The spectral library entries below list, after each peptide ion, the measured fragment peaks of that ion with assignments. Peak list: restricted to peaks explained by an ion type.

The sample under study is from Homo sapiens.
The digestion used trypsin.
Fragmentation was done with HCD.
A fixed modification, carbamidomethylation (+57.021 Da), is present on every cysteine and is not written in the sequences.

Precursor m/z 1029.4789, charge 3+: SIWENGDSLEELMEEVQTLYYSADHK
[110.072,5] H immonium | [129.103,4] y1-H2O | [136.076,5] Y immonium | [159.092,100] W immonium |
[173.129,62] a2 | [201.124,20] b2 | [228.134,3] internal VQ | [253.096,4] internal DH |
[259.093,11] internal EE | [261.091,9] internal ME | [266.161,7] y2-H2O | [284.172,24] y2 |
[288.135,10] internal WE-CO | [316.129,26] internal WE | [372.176,5] internal LEE | [387.203,17] b3 |
[390.133,7] internal MEE | [399.199,8] y3 | [430.172,7] internal WEN | [470.241,7] y4 |
[503.221,3] internal EELM | [516.246,11] b4 | [557.270,24] y5 | [604.787,4] y10-NH3++ |
[687.316,4] b6 | [720.332,29] y6 | [865.382,4] y7-H2O | [883.396,38] y7 |
[978.461,4] y16++ | [996.481,17] y8 | [1097.527,24] y9 | [1143.042,4] y19++ |
[1208.563,9] y10-NH3 | [1225.588,19] y10 | [1229.069,4] y21++ | [1229.560,8] y21++ isotope |
[1286.095,9] y22++ | [1324.657,11] y11 | [1350.610,5] y23++ | [1443.646,3] y24++ |
[1453.700,9] y12 | [1582.744,10] y13 | [1713.782,9] y14 | [1826.878,4] y15
Reliability: 90%

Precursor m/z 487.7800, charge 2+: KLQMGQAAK
[84.045,3] Q-NH3 immonium | [84.082,70] K-NH3 immonium | [86.097,24] L/I immonium | [101.108,11] a1 |
[129.103,100] y1-H2O | [130.087,11] y1-NH3 | [147.113,29] y1 | [200.139,9] y2-H2O |
[201.124,3] y2-NH3 | [218.150,9] y2 | [242.186,6] b2 | [289.186,3] y3 |
[370.246,3] b3 | [474.267,7] y5 | [479.261,8] precursor-NH3++ | [605.310,11] y6 |
[716.335,11] y7-NH3 | [733.364,14] y7 | [846.450,15] y8
Reliability: 90%